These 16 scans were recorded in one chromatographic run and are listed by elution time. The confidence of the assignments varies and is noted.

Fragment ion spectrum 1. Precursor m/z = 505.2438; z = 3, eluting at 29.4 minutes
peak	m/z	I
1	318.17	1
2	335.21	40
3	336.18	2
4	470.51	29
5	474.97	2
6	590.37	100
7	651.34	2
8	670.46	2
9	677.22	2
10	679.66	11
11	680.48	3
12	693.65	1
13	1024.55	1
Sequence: [+304.2071]-REC[+57.0215]LGGSDC[+57.0215]R
Confidence: moderate
Fragment annotation:
335.21  y2+
590.37  b2+ or b8++
651.34  y6+

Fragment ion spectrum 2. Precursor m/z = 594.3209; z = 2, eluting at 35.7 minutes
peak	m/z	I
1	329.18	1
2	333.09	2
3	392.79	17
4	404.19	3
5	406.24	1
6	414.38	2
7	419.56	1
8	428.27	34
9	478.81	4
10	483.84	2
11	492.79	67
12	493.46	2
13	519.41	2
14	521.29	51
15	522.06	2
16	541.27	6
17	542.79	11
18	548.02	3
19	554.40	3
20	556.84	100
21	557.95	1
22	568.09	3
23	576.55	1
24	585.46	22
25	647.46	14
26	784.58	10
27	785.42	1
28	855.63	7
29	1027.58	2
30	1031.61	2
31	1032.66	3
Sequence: [+304.2071]-TLQHAEGAG
Confidence: very strong
PTMs: a TMTpro tag on the N-terminus; Mass error: +0.5 ppm; Cleavages seen: 7 of 8; Protein match: Pyruvate dehydrogenase E1 component (aceE, A0A5P2AWQ0)
Fragment annotation:
392.79  b4++
404.19  y5+
428.27  b5++
492.79  b6++
519.41  b2+
521.29  b7++
541.27  y6+
556.84  b8++
585.46  p-H2O++
647.46  b3+
784.58  b4+
785.42  b4+ M+1
855.63  b5+

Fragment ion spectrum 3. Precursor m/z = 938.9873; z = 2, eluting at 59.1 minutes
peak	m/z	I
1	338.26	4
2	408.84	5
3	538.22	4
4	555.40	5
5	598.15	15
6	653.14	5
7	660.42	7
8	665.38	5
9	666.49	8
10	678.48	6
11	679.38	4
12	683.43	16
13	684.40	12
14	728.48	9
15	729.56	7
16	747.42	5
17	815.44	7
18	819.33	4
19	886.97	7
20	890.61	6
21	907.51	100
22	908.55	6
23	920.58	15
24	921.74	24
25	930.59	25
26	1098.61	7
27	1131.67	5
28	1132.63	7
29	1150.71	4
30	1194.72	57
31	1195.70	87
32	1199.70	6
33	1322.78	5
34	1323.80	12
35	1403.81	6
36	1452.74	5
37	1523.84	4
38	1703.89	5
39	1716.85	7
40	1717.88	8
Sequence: QILAEQPPANSPGVWNR
Confidence: strong
PTMs: none; Mass error: +0.5 ppm; Cleavages seen: 4 of 16; Protein match: L-glutamate gamma-semialdehyde dehydrogenase (pruA, A0A5P2APZ4)
Fragment annotation:
338.26  b3-NH3+
538.22  b5-NH3+
555.40  b5+
598.15  y11++
665.38  b6-H2O+
666.49  b6-NH3+
683.43  b6+
728.48  y6+
815.44  y7+
920.58  a9+
1131.67  b11-H2O+
1132.63  b11-NH3+
1194.72  y11+
1322.78  y12+

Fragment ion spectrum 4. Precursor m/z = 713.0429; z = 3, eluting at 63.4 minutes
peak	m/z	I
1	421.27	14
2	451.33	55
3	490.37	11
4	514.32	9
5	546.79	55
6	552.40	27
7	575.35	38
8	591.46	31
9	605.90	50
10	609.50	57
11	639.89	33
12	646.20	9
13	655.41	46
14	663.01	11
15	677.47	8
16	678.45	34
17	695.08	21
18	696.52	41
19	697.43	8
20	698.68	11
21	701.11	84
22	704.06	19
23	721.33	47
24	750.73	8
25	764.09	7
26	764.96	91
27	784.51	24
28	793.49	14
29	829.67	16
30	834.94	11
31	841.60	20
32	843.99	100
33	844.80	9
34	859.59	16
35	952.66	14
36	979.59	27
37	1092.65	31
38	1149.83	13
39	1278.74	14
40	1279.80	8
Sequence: [+304.2071]-SLTEDEIGEYSGTK[+304.2071]
Confidence: very strong
PTMs: a TMTpro tag on the N-terminus and a TMTpro tag on K14; Mass error: -0.7 ppm; Cleavages seen: 8 of 13; Protein match: DNA 3'-5' helicase (DEJ46_17315, A0A5P2ASS3)
Fragment annotation:
451.33  y1+
490.37  b6++
514.32  y7-H2O++
546.79  b7++
552.40  y2+
575.35  b8++
591.46  y3-H2O+
609.50  y3+
639.89  b9++
678.45  y4-H2O+
696.52  y4+
697.43  y4+ M+1
721.33  b10++
764.96  b11++
784.51  b12-H2O++
793.49  b12++
834.94  b13-H2O++
841.60  y5-H2O+
843.99  b13++
859.59  y5+
979.59  b6+
1092.65  b7+
1278.74  b9+
1279.80  b9+ M+1

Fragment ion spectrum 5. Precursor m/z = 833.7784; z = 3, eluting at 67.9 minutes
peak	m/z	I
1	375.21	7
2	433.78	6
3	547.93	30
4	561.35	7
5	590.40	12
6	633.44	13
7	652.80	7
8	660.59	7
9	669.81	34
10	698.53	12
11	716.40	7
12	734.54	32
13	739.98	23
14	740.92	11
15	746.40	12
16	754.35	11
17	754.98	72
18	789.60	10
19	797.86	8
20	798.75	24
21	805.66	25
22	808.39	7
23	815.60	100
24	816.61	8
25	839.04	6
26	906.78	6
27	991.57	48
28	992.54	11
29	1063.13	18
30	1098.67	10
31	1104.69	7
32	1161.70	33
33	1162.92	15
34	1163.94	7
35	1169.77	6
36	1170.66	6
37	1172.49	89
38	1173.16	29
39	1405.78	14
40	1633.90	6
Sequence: [+304.2071]-K[+304.2071]EIDEDGLPAYVADAER
Confidence: very strong
PTMs: a TMTpro tag on the N-terminus and a TMTpro tag on K1; Mass error: -0.6 ppm; Cleavages seen: 10 of 16
Fragment annotation:
375.21  y3+
433.78  b2++
547.93  b4++
561.35  y5+
660.59  y6+
669.81  b6++
698.53  b7++
746.40  b8-H2O++ or b8-NH3++
754.98  b8++
805.66  y7-H2O+
808.39  y15-H2O++
839.04  b10++
991.57  y9+
992.54  y9+ M+1
1063.13  b14++
1098.67  b15++
1104.69  y10+
1161.70  y11+
1405.78  y13+
1633.90  y15+

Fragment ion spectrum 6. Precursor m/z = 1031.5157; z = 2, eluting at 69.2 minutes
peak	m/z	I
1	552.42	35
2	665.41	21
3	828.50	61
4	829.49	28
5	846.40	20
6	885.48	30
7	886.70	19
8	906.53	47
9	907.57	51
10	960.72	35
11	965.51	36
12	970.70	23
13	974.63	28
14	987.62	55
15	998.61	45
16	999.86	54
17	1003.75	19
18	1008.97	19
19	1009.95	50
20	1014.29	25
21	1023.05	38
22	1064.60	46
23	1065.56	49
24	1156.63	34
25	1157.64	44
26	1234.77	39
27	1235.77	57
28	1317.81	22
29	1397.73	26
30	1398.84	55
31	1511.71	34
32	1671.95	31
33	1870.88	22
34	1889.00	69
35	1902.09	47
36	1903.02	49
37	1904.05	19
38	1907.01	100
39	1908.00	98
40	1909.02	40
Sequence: [+304.2071]-SC[+57.0215]IYGLGTPQEYVDR
Confidence: strong
PTMs: a TMTpro tag on the N-terminus and carbamidomethylation on C2; Mass error: +0.3 ppm; Cleavages seen: 5 of 14; Protein match: UvrABC system protein B (uvrB, A0A5P2D6C1)
Fragment annotation:
552.42  y4+ or b2+
665.41  b3+
828.50  b4+
829.49  b4+ M+1
885.48  b5+
906.53  y7+
970.70  a6+
998.61  b6+
1064.60  y9+
1156.63  b8+
1234.77  y11+
1235.77  b9-H2O+
1397.73  y12+
1870.88  b14-NH3+

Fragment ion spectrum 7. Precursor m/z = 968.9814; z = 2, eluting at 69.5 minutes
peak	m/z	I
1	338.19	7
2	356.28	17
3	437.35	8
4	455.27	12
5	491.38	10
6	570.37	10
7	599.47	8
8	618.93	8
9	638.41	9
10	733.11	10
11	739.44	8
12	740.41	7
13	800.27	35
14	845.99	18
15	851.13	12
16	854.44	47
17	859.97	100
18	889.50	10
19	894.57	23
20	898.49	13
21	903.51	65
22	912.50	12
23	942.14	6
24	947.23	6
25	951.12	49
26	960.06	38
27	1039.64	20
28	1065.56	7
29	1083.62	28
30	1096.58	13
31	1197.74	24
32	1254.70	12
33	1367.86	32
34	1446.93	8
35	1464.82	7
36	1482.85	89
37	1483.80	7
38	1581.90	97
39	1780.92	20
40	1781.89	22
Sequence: [+304.2071]-GEFTDNAGTGIDVHSL
Confidence: very strong
PTMs: a TMTpro tag on the N-terminus; Mass error: -0.8 ppm; Cleavages seen: 13 of 15; Protein match: methylmalonate-semialdehyde dehydrogenase (CoA acylating) (mmsA, A0A5P2D1D2)
Fragment annotation:
338.19  y3-H2O+
356.28  y3+
437.35  y4-H2O+
455.27  y4+
491.38  b2+
570.37  y5+
638.41  b3+
739.44  b4+
851.13  b14-H2O++
854.44  b5+
859.97  b14++
894.57  b15-H2O++
898.49  y9+
903.51  b15++
960.06  p-H2O++
1039.64  b7+
1065.56  y11-H2O+
1083.62  y11+
1096.58  b8+
1197.74  b9+
1254.70  b10+
1367.86  b11+
1446.93  y14+
1464.82  b12-H2O+
1482.85  b12+
1483.80  b12+ M+1
1581.90  b13+

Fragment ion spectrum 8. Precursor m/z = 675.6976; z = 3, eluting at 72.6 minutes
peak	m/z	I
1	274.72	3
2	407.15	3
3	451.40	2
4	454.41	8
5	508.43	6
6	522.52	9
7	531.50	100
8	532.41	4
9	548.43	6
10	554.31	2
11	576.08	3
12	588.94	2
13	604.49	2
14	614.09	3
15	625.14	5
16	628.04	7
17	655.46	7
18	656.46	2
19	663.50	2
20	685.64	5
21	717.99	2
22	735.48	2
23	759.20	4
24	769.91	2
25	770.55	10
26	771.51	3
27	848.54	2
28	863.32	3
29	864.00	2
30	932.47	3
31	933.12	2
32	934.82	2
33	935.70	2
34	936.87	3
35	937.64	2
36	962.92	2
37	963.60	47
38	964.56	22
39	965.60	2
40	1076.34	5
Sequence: [+304.2071]-DAIMIDPGHDFGK[+304.2071] selected as M+1
Confidence: very strong
PTMs: a TMTpro tag on the N-terminus and a TMTpro tag on K13; Cleavages seen: 9 of 12; Protein match: Dihydropteroate synthase (folP, A0A5P2AT08)
Fragment annotation:
451.40  y1+
454.41  y5++
508.43  y2+
522.52  y7-H2O++ or b7-NH3++
531.50  y7++
588.94  y8++
604.49  b3+
628.04  b9++
655.46  y3+
656.46  y3+ M+1
685.64  b10++
735.48  b4+
770.55  y4+
771.51  y4+ M+1
848.54  b5+
963.60  b6+

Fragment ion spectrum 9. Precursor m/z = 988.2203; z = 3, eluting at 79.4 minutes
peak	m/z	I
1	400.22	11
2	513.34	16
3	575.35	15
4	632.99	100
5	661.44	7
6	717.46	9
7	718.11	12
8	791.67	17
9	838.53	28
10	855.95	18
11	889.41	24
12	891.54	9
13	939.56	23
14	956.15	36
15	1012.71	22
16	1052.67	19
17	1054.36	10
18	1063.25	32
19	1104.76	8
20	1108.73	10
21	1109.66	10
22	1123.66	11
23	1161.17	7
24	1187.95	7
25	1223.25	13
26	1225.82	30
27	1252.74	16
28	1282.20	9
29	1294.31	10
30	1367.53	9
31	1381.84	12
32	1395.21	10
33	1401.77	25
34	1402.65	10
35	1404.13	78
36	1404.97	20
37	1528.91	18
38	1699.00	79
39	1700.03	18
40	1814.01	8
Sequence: [+304.2071]-AAAAQK[+304.2071]N[+0.9840]GIFEAEITPVEIPQR
Confidence: weak
Other possibilities: [+304.2071]-AAAAQK[+304.2071]N[+0.9840]GLFEAEITPVEIPQR (weak)
These differ only by I and L, which have the same mass.
Fragment annotation under the best match:
400.22  y3+
513.34  y4+
575.35  b6++
632.99  b7++
661.44  b8++
717.46  b5+
718.11  b9++
791.67  b10++
838.53  y7+
855.95  b11++
891.54  b12++
939.56  y8+
956.15  b13++
1012.71  b14++
1052.67  y9+
1054.36  b15-H2O++
1063.25  b15++
1123.66  y17++
1161.17  b17++
1187.95  y18++
1223.25  y19++
1225.82  b18++
1252.74  y11+
1282.20  b19++
1294.31  y21++
1381.84  y12+
1395.21  b21++
1528.91  y13+
1699.00  y15+
1700.03  y15+ M+1
1814.01  y16+

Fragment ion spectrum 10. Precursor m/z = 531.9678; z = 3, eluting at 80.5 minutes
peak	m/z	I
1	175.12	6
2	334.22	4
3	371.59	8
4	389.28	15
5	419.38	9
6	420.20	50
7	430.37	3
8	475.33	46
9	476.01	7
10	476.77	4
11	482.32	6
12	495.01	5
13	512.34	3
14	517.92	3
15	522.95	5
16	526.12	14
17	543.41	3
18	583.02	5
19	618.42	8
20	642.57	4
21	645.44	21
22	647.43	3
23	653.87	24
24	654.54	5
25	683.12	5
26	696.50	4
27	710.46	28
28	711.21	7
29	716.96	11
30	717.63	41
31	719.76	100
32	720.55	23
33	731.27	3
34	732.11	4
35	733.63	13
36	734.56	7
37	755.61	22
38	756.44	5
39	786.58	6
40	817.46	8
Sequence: [+304.2071]-NPEGDIVLAALR with a sodium ion in place of a proton (+21.982 Da) (unlocalised)
Confidence: strong
Fragment annotation:
175.12  y1+
419.38  b1+
420.20  b5++
430.37  y4+
475.33  y9++
543.41  y5+
583.02  b8++
618.42  b9++
642.57  y6+
645.44  b3+
653.87  b10++
710.46  b11++
755.61  y7+
756.44  y7+ M+1

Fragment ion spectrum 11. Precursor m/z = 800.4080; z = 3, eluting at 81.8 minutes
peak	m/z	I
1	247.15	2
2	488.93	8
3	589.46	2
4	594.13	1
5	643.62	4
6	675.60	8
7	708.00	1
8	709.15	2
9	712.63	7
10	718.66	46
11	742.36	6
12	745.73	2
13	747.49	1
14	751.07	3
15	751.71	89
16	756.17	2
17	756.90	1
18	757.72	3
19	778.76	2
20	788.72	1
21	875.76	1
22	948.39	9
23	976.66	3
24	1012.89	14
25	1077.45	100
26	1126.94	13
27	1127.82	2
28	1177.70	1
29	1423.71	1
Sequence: [+304.2071]-AESIGLTPLVEVHDEEEVE
Confidence: strong
PTMs: a TMTpro tag on the N-terminus; Mass error: -2.3 ppm; Cleavages seen: 5 of 18; Protein match: Indole-3-glycerol phosphate synthase (trpC, A0A5P2DGP0)
Fragment annotation:
247.15  y2+
488.93  b7++
643.62  b10++
712.63  y12++
757.72  b12++
948.39  b15++ or y17++
976.66  b7+
1012.89  y18++ or b16++
1077.45  b17++
1126.94  b18++
1423.71  y12+

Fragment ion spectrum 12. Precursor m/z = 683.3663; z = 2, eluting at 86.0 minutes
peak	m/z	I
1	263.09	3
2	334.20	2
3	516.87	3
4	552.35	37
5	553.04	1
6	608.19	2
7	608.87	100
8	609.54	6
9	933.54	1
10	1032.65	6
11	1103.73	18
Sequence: [+304.2071]-VLEDGDVAIM
Confidence: strong
PTMs: a TMTpro tag on the N-terminus; Mass error: -0.1 ppm; Cleavages seen: 3 of 9; Protein match: Polyribonucleotide nucleotidyltransferase (pnp, A0A5P2DPI5)
Fragment annotation:
263.09  y2+
334.20  y3+
933.54  b6+
1032.65  b7+
1103.73  b8+

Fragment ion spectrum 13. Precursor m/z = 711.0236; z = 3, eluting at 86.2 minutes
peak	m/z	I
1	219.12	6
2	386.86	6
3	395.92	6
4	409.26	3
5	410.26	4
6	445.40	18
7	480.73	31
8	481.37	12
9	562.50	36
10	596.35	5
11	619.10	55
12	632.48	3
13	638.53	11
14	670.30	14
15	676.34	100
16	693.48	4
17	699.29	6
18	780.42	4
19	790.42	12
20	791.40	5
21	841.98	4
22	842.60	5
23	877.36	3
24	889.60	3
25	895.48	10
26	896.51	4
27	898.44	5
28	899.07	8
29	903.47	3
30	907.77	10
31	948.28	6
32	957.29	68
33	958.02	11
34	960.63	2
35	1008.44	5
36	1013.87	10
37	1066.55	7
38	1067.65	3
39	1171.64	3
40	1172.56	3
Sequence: [+304.2071]-QAAGSAVAYLDDDTMVLS
Confidence: strong
PTMs: a TMTpro tag on the N-terminus; Mass error: +0.7 ppm; Cleavages seen: 11 of 17; Protein match: Polyribonucleotide nucleotidyltransferase (pnp, A0A5P2DPI5)
Fragment annotation:
219.12  y2+
445.40  b7++
480.73  b8++
562.50  b9++
619.10  b10++
632.48  b4+
676.34  b11++
780.42  y7+
790.42  b6+
841.98  b14++
877.36  y8-H2O+
889.60  b7+
895.48  y8+
896.51  y8+ M+1
898.44  b15-H2O++
907.77  b15++
957.29  b16++
960.63  b8+
1008.44  y9+
1013.87  b17++
1171.64  y10+
1172.56  y10+ M+1

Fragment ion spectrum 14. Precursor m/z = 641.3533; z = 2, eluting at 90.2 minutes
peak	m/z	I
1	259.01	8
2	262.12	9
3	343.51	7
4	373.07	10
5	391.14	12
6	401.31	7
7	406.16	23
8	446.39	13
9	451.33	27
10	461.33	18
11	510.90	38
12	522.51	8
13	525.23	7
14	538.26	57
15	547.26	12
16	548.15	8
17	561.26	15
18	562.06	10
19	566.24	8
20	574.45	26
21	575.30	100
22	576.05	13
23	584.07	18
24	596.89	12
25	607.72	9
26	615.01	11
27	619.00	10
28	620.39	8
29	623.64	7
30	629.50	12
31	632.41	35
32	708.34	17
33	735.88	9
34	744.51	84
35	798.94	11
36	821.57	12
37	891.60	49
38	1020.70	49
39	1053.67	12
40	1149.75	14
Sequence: [+304.2071]-GVIGLFEEN
Confidence: very strong
PTMs: a TMTpro tag on the N-terminus; Mass error: -1.3 ppm; Cleavages seen: 6 of 8
Fragment annotation:
262.12  y2+
391.14  y3+
461.33  b2+
538.26  y4+
574.45  b3+
632.41  p-H2O++
708.34  y6+
744.51  b5+
821.57  y7+
891.60  b6+
1020.70  b7+
1149.75  b8+

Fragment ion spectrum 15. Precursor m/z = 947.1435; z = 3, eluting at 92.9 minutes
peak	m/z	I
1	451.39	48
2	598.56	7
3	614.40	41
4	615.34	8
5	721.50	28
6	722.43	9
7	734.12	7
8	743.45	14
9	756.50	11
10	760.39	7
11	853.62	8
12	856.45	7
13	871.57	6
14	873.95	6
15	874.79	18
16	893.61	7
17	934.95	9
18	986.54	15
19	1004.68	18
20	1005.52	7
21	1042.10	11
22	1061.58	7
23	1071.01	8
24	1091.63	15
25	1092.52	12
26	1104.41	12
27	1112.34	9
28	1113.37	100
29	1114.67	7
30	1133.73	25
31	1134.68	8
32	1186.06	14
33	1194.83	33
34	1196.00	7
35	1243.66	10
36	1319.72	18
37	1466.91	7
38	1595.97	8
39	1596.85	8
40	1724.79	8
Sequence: [+304.2071]-VVSMPSVEWFEEQDQEYK[+304.2071] selected as M+1
Confidence: very strong
PTMs: a TMTpro tag on the N-terminus and a TMTpro tag on K18; Cleavages seen: 12 of 17; Protein match: Transketolase (DEJ51_07665, A0A5P2DG46)
Fragment annotation:
451.39  y1+
614.40  y2+
615.34  y2+ M+1
721.50  b4+
722.43  b4+ M+1
734.12  b10++
743.45  y3+
760.39  y9++
871.57  y4+
986.54  y5+
1004.68  b7+
1005.52  b7+ M+1
1113.37  b16++
1114.67  y6+
1133.73  b8+
1134.68  b8+ M+1
1194.83  b17++
1243.66  y7+
1319.72  b9+
1466.91  b10+
1595.97  b11+
1596.85  b11+ M+1
1724.79  b12+

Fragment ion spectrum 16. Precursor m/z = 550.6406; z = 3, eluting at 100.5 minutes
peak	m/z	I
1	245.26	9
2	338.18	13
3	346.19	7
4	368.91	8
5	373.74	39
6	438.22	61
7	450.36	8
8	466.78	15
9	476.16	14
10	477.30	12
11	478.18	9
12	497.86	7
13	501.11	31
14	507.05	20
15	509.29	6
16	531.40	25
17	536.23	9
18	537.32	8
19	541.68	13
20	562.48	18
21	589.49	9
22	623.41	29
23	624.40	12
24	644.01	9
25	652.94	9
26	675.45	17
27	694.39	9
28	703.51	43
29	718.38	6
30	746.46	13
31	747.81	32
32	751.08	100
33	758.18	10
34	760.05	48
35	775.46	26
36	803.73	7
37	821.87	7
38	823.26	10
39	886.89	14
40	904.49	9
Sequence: [+304.2071]-SAVLAEGEGWTLL
Confidence: strong
PTMs: a TMTpro tag on the N-terminus; Mass error: +0.2 ppm; Cleavages seen: 9 of 12; Protein match: ATPase (DEJ46_31325, A0A5P2AY35)
Fragment annotation:
245.26  y2+
346.19  y3+
438.22  b6++
466.78  b7++
531.40  b8++
562.48  b3+
589.49  y5+
644.01  b10-H2O++
652.94  b10++
675.45  b4+
694.39  b11-H2O++
703.51  b11++
718.38  y6+
746.46  b5+
751.08  b12-H2O++
760.05  b12++
775.46  y7+
904.49  y8+

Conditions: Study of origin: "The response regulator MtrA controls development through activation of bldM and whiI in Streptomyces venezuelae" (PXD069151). Organism(s): Streptomyces venezuelae. Experimental condition: strain: NRRL B-65442; material: mycelium from agar colonies; time: 5 days; mixed channels: wild type and mtrA deletion, each on MYM agar and R2YE agar; genome: NZ_CP018074.1. Proteins were cut into peptides with trypsin. Spectra were acquired by CID fragmentation; the instrument was Orbitrap Eclipse. Fragment masses are of low resolution, good to about 0.5 m/z.